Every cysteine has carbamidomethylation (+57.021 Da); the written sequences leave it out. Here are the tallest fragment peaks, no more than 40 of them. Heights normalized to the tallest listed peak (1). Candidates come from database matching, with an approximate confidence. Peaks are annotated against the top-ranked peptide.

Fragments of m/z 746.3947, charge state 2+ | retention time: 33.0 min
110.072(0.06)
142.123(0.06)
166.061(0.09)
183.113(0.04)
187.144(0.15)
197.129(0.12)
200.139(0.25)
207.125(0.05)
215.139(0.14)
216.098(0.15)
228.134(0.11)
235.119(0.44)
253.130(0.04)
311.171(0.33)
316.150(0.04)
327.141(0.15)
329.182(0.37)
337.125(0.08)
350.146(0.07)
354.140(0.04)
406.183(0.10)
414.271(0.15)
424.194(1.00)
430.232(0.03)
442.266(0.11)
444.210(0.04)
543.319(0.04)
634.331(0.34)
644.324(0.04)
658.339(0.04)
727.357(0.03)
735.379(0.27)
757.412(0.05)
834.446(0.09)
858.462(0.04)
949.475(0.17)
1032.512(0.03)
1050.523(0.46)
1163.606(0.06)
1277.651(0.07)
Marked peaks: y3 +HNG 327.141, y4 +P 424.194, y6 +PI 634.331, y7 +T 735.379, y8 +V 834.446, y9 +D 949.475, y10 +T 1050.523, y11 +I 1163.606, y12 +N 1277.651, b2 +IT 215.139, b3 +N 329.182, b4 +I 442.266, b5 +T 543.319, b6 +D 658.339, b7 +V 757.412, b8 +T 858.462, y4-H2O 406.183, y10-H2O 1032.512, b2-H2O 197.129, b3-H2O 311.171, a2 187.144, a4 414.271, internal NI-CO 200.139, internal PH-CO 207.125, internal TN 216.098, internal NI 228.134, internal PH 235.119, internal TDV 316.150, internal TNIT 430.232, internal NITD 444.210, imm(H) 110.072
Putative peptide: ITNITDVTPIPHNG
Assignment confidence: 0.99
Theoretical neutral mass: 1490.7729 Da; Precursor mass error: +1.3 ppm; Explained intensity: 92%; Termini: one end was not made by the enzyme

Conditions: Experimental condition: method: data-dependent acquisition. The digest was prepared with trypsin. For these spectra the fragmentation method was HCD.